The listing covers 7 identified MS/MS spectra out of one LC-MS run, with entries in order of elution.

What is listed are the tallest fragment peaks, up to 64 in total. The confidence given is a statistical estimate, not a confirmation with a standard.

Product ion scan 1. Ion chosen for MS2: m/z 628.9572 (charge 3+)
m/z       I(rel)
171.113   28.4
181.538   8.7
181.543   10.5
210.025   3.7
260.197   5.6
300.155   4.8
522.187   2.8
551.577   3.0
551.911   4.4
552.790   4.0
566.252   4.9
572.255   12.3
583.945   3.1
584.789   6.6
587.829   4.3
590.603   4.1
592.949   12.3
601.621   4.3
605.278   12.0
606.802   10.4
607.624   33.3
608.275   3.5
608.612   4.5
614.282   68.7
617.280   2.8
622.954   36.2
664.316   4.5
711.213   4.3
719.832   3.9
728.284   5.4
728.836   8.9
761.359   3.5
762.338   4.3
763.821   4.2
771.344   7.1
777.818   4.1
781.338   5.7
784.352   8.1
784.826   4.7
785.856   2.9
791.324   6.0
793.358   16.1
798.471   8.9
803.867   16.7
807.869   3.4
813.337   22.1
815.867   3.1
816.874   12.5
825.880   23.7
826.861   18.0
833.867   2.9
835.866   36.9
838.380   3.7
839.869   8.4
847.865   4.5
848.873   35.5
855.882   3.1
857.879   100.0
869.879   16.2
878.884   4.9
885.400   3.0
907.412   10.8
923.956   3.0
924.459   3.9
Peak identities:
260.20,y2 +IK
798.47,y7
587.83,y10^2+ +KM(ox)T
664.32,y11^2+ +D(ca)
728.84,y12^2+ +E
793.36,y13^2+ +E
857.88,y14^2+ +E
572.26,y14^3+
907.41,y15^2+ +V
605.28,y15^3+
171.11,b2 +AV
300.16,b3 +E
711.21,b6 +EED(ca)
777.82,b13^2+
813.34,b14^2+ +A
869.88,b15^2+ +I
719.83,y12-H2O^2+
761.36,y13-CH4SO^2+
784.35,y13-H2O^2+
825.88,y14-CH4SO^2+
848.87,y14-H2O^2+
607.62,precursor-CH4SO^3+
622.95,precursor-H2O^3+
ID: AVEEEDKM(ox)TPEQLAIK with a calcium ion in place of two protons (+37.947 Da) (unlocalised)
Match confidence: fairly confident, 90%
Could also be: none close
Species: Homo sapiens

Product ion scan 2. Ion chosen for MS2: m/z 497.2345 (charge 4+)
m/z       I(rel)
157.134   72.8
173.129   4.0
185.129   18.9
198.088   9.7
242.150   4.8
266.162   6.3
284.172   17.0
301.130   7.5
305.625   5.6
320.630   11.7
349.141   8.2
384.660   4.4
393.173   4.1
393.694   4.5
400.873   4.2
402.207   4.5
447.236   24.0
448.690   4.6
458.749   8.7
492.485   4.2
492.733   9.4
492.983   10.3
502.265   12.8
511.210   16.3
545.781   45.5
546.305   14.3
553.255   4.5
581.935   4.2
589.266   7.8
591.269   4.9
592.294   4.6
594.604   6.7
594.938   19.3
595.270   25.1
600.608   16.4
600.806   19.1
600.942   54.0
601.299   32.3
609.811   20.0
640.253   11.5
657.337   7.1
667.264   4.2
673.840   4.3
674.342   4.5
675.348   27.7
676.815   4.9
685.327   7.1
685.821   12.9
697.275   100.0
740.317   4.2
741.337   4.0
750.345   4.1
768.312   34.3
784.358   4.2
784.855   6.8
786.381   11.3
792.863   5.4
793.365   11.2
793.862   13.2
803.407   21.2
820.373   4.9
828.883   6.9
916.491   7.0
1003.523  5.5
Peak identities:
284.17,y2 +HK
447.24,y3 +Y
546.31,y4 +V
675.35,y5 +E
803.41,y6 +Q
402.21,y6^2+
916.49,y7 +L
458.75,y7^2+
1003.52,y8 +S
502.27,y8^2+
545.78,y9^2+ +S
609.81,y10^2+ +Q
673.84,y12^2+ +GA
750.35,y13^2+ +E(al)
793.86,y14^2+ +S
553.26,y15^3+ +A
185.13,b2 +AI
242.15,b3 +G
640.25,b7
697.28,b8 +G
768.31,b9 +A
266.16,y2-H2O
657.34,y5-H2O
786.38,y6-NH3
393.69,y6-NH3^2+
600.81,y10-H2O^2+
601.30,y10-NH3^2+
741.34,y13-H2O^2+
784.86,y14-H2O^2+
820.37,y15-H2O^2+
157.13,a2
740.32,a9
492.73,precursor-H2O^4+
492.98,precursor-NH3^4+
301.13,internal YH
674.34,y12^2+ isotope
ID: AIGSASEGAQSSLQEVYHK with an aluminium ion in place of three protons (+23.958 Da); the site is not settled
Match confidence: fairly confident, 90%
Could also be: none close
Species: Homo sapiens

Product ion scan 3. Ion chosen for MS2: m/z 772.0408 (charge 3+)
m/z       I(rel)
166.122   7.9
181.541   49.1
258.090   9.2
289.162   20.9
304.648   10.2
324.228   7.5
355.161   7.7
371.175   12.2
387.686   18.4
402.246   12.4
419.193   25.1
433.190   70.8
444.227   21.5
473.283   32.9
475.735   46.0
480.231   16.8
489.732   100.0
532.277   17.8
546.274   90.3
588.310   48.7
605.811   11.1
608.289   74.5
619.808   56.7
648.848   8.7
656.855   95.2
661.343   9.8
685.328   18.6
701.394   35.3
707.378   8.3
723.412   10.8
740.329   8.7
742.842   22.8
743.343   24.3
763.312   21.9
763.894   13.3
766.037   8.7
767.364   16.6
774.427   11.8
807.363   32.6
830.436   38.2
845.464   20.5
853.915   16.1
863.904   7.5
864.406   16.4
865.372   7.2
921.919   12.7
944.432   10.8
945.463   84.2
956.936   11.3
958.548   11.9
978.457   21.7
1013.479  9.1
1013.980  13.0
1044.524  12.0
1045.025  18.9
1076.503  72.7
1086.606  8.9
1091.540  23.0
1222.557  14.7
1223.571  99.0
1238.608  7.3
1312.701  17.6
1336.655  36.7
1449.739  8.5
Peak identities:
289.16,y3 +GGR
402.25,y4 +I
473.28,y5 +A
588.31,y6 +D
701.39,y7 +I
830.44,y8 +E
945.46,y9 +D
1076.50,y10 +M
1223.57,y11 +F
1336.66,y12 +I
1449.74,y13 +I
853.92,y15^2+ +PC(cam)
480.23,b4
608.29,b5 +Q
304.65,b5^2+
865.37,b7 +PC(cam)
433.19,b7^2+
978.46,b8 +I
489.73,b8^2+
1091.54,b9 +I
546.27,b9^2+
1238.61,b10 +F
619.81,b10^2+
685.33,b11^2+ +M
742.84,b12^2+ +D
807.36,b13^2+ +E
863.90,b14^2+ +I
956.94,b16^2+ +DA
1013.48,b17^2+ +I
766.04,precursor-H2O^3+
258.09,internal PC(cam)
371.18,internal PC(cam)I
743.34,b12^2+ isotope
1013.98,b17^2+ isotope
ID: ARDHQPC(cam)IIFMDEIDAIGGR
Match confidence: confident, 99%
Could also be: none close
Mods: carbamidomethylation on C7; Elemental formula: C98H156N30O31S2; Species: Homo sapiens

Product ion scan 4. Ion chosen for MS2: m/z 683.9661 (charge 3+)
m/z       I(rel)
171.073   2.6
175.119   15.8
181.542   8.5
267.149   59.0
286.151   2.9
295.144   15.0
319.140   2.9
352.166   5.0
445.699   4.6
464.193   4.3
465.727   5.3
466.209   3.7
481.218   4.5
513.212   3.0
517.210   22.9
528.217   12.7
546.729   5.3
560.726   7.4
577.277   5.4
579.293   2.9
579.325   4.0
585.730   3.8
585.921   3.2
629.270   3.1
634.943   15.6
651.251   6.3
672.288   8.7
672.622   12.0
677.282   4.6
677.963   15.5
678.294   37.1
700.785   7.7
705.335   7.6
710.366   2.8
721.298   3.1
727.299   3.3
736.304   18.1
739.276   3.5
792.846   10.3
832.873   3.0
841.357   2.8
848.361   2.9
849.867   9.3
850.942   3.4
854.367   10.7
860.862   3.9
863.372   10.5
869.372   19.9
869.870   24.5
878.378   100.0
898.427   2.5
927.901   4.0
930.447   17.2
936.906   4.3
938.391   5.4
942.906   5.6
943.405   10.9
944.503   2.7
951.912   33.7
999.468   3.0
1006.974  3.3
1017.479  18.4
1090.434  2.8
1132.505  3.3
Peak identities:
175.12,y1 +R
464.19,y3 +C(cam)E
577.28,y4 +I
705.34,y5 +Q
930.45,y7 +PQ
465.73,y7^2+
1017.48,y8 +S
585.73,y9^2+ +D(ca)
651.25,y10^2+ +M
700.79,y11^2+ +V
736.30,y12^2+ +A
792.85,y13^2+ +L
849.87,y14^2+ +N
878.38,y15^2+ +G
585.92,y15^3+
951.91,y16^2+ +F
634.94,y16^3+
295.14,b2 +FF
352.17,b3 +G
466.21,b4 +N
579.29,b5 +L
286.15,y2-H2O
999.47,y8-H2O
727.30,y12-H2O^2+
841.36,y14-NH3^2+
869.37,y15-H2O^2+
869.87,y15-NH3^2+
942.91,y16-H2O^2+
943.41,y16-NH3^2+
267.15,a2
677.96,precursor-H2O^3+
678.29,precursor-NH3^3+
319.14,internal FGN
ID: FFGNLAVMDSPQQIC(cam)ER with a calcium ion in place of two protons (+37.947 Da) (unlocalised)
Match confidence: fairly confident, 90%
Could also be: none close
Species: Homo sapiens

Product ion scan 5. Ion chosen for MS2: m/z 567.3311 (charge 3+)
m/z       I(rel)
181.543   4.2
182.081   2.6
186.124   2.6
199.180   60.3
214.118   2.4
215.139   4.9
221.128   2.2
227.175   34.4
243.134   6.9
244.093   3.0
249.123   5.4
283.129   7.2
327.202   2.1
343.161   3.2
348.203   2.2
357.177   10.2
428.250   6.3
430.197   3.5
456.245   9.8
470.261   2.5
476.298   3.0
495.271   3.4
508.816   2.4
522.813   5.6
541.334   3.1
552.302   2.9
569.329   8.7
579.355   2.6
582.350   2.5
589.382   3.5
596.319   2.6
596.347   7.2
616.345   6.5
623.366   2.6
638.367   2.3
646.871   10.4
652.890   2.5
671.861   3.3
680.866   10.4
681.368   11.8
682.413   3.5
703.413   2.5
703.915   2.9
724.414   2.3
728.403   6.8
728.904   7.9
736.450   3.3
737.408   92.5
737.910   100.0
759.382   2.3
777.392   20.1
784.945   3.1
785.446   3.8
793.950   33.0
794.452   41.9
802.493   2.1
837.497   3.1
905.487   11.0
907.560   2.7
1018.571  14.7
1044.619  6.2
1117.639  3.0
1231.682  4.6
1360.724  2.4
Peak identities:
182.08,y1 +Y
283.13,y2 +T
430.20,y3 +F
777.39,y6 +PLH
905.49,y7 +K
1018.57,y8 +L
1117.64,y9 +V
1231.68,y10 +N
616.35,y10^2+
1360.72,y11 +E
680.87,y11^2+
737.41,y12^2+ +L
793.95,y13^2+ +L
227.18,b2 +IL
682.41,b6
759.38,y6-H2O
671.86,y11-H2O^2+
728.40,y12-H2O^2+
784.95,y13-H2O^2+
199.18,a2
186.12,internal NV-CO
214.12,internal NV
215.14,internal LE-CO
221.13,internal FT-CO
243.13,internal LE
244.09,internal EN
249.12,internal FT
327.20,internal NVL
343.16,internal ENV
348.20,internal PLH
357.18,internal LEN
456.25,internal LENV
470.26,internal LLEN
476.30,internal KPLH
495.27,internal PLHF
596.32,internal PLHFT
681.37,y11^2+ isotope
728.90,y12-H2O^2+ isotope
737.91,y12^2+ isotope
785.45,y13-H2O^2+ isotope
794.45,y13^2+ isotope
ID: ILLENVLKPLHFTY
Match confidence: confident, 99%
Could also be: none close
Mods: none; Elemental formula: C83H130N18O20; Species: Homo sapiens

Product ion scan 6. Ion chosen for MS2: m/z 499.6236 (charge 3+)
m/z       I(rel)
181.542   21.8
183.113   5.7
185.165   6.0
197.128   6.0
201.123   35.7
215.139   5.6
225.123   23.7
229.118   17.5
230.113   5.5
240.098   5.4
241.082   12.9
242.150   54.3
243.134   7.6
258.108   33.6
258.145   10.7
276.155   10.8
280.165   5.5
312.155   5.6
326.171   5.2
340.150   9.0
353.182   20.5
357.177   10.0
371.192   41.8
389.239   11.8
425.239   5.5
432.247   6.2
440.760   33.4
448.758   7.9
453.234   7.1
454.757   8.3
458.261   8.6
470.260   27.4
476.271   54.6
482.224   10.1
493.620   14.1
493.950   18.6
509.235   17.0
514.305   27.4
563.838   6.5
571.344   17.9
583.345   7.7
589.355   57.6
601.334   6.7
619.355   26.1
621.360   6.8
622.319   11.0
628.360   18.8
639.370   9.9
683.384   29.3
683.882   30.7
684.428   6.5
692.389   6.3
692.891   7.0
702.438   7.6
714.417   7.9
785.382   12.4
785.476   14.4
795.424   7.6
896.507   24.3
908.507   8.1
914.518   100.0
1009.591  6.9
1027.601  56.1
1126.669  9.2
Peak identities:
276.16,y2 +EK
389.24,y3 +L
476.27,y4 +S
589.36,y5 +L
702.44,y6 +L
785.48,y7 +T(-h2o)
914.52,y8 +E
1027.60,y9 +I
514.31,y9^2+
1126.67,y10 +V
563.84,y10^2+
628.36,y11^2+ +E
692.39,y12^2+ +Q
242.15,b2 +LQ
371.19,b3 +E
470.26,b4 +V
583.35,b5 +I
795.42,b7 +ET(-h2o)
908.51,b8 +L
258.15,y2-H2O
458.26,y4-H2O
571.34,y5-H2O
684.43,y6-H2O
896.51,y8-H2O
448.76,y8-H2O^2+
1009.59,y9-H2O
619.36,y11-H2O^2+
683.38,y12-H2O^2+
683.88,y12-NH3^2+
225.12,b2-NH3
353.18,b3-H2O
453.23,b4-NH3
493.62,precursor-H2O^3+
493.95,precursor-NH3^3+
183.11,internal LS-H2O
197.13,internal T(-h2o)L
201.12,internal LS
215.14,internal IE-CO
229.12,internal EV
230.11,internal QE-CO
240.10,internal QE-H2O
243.13,internal IE
258.11,internal QE
326.17,internal IET(-h2o)
357.18,internal QEV
425.24,internal VIET(-h2o)
692.89,y12^2+ isotope
ID: LQEVIET(-h2o)LLSLEK
Match confidence: fairly confident, 85%
Could also be: none close
Mods: dehydration on T7; Elemental formula: C68H117N15O22; Species: Homo sapiens

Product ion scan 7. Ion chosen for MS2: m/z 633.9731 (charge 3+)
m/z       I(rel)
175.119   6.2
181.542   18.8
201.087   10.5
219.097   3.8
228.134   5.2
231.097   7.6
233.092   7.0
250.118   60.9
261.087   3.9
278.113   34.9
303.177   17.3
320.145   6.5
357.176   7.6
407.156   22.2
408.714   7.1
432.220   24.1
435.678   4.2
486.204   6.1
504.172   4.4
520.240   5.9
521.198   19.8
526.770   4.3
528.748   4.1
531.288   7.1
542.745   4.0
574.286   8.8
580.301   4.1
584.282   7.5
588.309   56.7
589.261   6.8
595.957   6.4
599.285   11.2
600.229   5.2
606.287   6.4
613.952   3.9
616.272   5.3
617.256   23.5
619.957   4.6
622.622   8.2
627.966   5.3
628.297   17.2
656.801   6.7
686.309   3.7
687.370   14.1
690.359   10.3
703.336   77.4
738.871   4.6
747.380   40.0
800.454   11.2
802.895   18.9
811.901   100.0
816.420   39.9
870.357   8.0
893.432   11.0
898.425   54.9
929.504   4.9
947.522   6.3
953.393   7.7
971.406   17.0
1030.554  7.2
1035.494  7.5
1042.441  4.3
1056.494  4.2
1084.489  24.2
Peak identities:
175.12,y1 +R
303.18,y2 +Q
432.22,y3 +E
531.29,y4 +V
588.31,y5 +G
703.34,y6 +D
816.42,y7 +L
408.71,y7^2+
929.50,y8 +L
1030.55,y9 +T
584.28,y10^2+ +D(na)
690.36,y12^2+ +LV
747.38,y13^2+ +N
811.90,y14^2+ +E
893.43,y15^2+ +Y
595.96,y15^3+
278.11,b2 +NY
407.16,b3 +E
521.20,b4 +N
870.36,b7 +LVD(na)
971.41,b8 +T
1084.49,b9 +L
686.31,y6-NH3
738.87,y13-NH3^2+
802.90,y14-H2O^2+
261.09,b2-NH3
504.17,b4-NH3
616.27,b5-H2O
617.26,b5-NH3
953.39,b8-H2O
250.12,a2
1056.49,a9
627.97,precursor-H2O^3+
628.30,precursor-NH3^3+
228.13,internal NL
357.18,internal ENL
520.24,internal YENL
ID: NYENLVDTLLDGVEQR + a sodium ion in place of a proton (+21.982 Da) (site open)
Match confidence: fairly confident, 90%
Could also be: none close
Species: Homo sapiens

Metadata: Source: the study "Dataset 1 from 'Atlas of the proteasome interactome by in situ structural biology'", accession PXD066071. The sample was taken from Homo sapiens. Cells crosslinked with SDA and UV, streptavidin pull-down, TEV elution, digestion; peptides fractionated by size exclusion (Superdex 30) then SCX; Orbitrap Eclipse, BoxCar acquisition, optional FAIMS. Enzymatic digestion was performed using trypsin. Mass spectrometer used: Orbitrap Eclipse.